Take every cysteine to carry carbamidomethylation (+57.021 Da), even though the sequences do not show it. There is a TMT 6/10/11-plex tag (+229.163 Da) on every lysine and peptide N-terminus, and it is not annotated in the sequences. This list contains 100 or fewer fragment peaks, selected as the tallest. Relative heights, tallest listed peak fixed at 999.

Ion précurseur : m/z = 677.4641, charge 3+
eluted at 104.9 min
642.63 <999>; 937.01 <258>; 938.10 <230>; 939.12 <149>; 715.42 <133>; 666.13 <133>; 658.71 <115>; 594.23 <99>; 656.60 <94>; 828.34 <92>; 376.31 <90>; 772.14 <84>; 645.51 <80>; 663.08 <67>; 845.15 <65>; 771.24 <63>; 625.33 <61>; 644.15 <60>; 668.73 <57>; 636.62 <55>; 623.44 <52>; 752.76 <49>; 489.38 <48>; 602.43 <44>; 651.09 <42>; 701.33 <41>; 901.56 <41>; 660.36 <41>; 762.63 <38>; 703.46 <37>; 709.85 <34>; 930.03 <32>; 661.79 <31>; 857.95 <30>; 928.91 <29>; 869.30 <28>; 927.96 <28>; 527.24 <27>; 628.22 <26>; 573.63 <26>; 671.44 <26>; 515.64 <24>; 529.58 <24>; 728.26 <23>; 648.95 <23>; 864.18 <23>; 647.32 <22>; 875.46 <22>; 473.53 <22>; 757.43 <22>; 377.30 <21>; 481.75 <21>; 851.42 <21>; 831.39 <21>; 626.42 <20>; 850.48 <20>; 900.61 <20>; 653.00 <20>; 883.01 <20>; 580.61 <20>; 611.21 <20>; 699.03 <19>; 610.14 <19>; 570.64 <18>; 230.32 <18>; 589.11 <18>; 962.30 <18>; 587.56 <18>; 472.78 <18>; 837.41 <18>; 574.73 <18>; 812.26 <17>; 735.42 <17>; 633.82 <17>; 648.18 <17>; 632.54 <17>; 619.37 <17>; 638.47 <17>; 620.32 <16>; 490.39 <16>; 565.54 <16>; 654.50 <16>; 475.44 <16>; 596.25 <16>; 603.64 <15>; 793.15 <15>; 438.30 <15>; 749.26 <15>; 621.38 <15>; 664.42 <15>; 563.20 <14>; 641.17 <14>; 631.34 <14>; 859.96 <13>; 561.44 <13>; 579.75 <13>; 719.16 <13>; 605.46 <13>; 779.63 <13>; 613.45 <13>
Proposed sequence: KKLEELLIK (very likely, 90%)
Elemental formula: C84[13C]16H176N16[15N]4O22; Matched intensity: 14%; Bonds covered: 5 of 8; From protein: Transcription elongation factor SPT6 (SUPT6H, Q7KZ85); Taxon: Homo sapiens; Neutral mass: 2029.370 Da; Residues whose order the peaks leave open: K1-E4
Annotated peaks:
| m/z | ion |
|---|---|
| 376.31 | y1 |
| 489.38 | y2 |
| 602.43 | y3 |
| 594.23 | b4²⁺ |
| 658.71 | b5²⁺ |
| 828.34 | b8²⁺ |
| 715.42 | y4 or b6²⁺ |
| 377.30 | y1 13C |
| 490.39 | y2 13C |

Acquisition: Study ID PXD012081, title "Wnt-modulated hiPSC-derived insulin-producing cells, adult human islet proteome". Source organism: Homo sapiens. Experimental condition: run type: fraction series; material: hiPSC-derived pancreatic endocrine cells and adult pancreatic islets (mixed in TMT pool); extract: basic pH reversed-phase peptide fraction. Protein digestion was performed with trypsin. The measurements used Orbitrap Fusion as the mass spectrometer and CID for fragmentation. Expect fragment mass errors of up to 0.5 m/z.